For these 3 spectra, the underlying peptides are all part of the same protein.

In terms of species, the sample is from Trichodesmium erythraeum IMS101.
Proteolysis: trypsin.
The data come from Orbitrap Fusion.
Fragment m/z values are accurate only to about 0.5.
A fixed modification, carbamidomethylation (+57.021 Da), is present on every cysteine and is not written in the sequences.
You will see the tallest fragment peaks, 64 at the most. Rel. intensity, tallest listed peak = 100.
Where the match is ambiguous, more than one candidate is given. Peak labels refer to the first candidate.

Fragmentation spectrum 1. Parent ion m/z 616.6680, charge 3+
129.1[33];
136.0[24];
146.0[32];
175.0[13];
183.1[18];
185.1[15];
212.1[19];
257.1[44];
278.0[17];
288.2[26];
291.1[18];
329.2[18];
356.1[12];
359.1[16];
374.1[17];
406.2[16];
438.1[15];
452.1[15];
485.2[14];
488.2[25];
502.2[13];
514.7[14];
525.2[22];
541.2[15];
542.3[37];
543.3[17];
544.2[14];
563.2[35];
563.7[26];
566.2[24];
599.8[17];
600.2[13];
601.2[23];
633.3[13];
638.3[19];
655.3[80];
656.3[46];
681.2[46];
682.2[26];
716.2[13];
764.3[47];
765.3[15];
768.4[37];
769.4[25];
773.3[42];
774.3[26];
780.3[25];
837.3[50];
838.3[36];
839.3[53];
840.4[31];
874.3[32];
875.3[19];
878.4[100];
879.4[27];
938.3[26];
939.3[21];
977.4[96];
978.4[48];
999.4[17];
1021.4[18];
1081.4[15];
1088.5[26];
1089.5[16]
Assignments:
m/z 291.1: y3
m/z 146.0: y3(2+)
m/z 438.1: y4
m/z 566.2: y5
m/z 681.2: y6
m/z 780.3: y7
m/z 837.3: y8
m/z 938.3: y9
m/z 541.2: y11(2+)
m/z 542.3: b5
m/z 655.3: b6
m/z 768.4: b7
m/z 839.3: b8
m/z 129.1: y1-H2O
m/z 525.2: b5-NH3
m/z 638.3: b6-NH3
m/z 543.3: b5+i
m/z 682.2: y6+i
m/z 840.4: b8+i
Suggested sequence: KVVTNLLAATGVDQM(+15.99)GSK
Chance of being right: 0.99

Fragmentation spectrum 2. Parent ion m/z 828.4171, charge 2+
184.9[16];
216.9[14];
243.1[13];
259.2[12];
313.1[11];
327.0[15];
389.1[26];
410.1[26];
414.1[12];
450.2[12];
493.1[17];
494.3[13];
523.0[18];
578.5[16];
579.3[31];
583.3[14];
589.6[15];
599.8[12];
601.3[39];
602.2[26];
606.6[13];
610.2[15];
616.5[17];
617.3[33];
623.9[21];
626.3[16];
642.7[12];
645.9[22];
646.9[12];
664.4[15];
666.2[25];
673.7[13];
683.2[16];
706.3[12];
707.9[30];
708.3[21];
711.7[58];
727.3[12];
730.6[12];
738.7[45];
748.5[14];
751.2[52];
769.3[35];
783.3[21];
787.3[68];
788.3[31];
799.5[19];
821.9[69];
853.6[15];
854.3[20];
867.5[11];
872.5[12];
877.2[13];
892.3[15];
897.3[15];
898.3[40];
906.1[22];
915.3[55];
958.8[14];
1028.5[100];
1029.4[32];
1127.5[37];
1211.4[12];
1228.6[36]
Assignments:
m/z 389.1: y3
m/z 601.3: y5
m/z 787.3: y7
m/z 915.3: y8
m/z 1028.5: y9
m/z 1127.5: y10
m/z 1228.6: y11
m/z 327.0: b3
m/z 897.3: y8-H2O
m/z 410.1: b4-H2O
m/z 610.2: b6-H2O
m/z 184.9: a2
m/z 788.3: y7+i
m/z 1029.4: y9+i
Suggested sequence: DPNTTVIQGEPDITR
Chance of being right: 0.99

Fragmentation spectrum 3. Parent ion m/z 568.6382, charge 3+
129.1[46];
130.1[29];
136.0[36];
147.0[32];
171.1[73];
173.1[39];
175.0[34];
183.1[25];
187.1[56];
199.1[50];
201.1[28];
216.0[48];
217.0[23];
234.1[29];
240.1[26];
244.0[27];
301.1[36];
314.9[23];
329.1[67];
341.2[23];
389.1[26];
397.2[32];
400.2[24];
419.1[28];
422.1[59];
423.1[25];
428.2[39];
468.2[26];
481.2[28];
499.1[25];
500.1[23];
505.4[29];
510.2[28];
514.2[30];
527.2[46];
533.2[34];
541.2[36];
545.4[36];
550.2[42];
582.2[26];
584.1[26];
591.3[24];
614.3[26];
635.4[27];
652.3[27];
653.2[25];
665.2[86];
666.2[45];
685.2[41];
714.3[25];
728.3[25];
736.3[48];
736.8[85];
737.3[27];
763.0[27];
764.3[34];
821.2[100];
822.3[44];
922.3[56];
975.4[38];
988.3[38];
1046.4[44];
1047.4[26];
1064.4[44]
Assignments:
m/z 147.0: y1
m/z 234.1: y2
m/z 422.1: y4
m/z 550.2: y5
m/z 665.2: y6
m/z 764.3: y7
m/z 821.2: y8
m/z 922.3: y9
m/z 1064.4: y11
m/z 199.1: b2
m/z 527.2: b5
m/z 736.3: b15(2+)
m/z 510.2: b5-NH3
m/z 171.1: a2
m/z 533.2: y11(2+) or y5-NH3
m/z 666.2: y6+i
m/z 822.3: y8+i
Suggested sequence: VVTNLLAATGVDQMGSK
Chance of being right: 0.99

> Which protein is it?
Conserved TM helix (Tery_0500, Q118W9).

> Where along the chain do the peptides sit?
KVVTNLLAATGVDQMGSK (261-278), VVTNLLAATGVDQMGSK (262-278), DPNTTVIQGEPDITR (387-401).

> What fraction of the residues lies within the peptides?
33 of 547 residues; coverage 6%.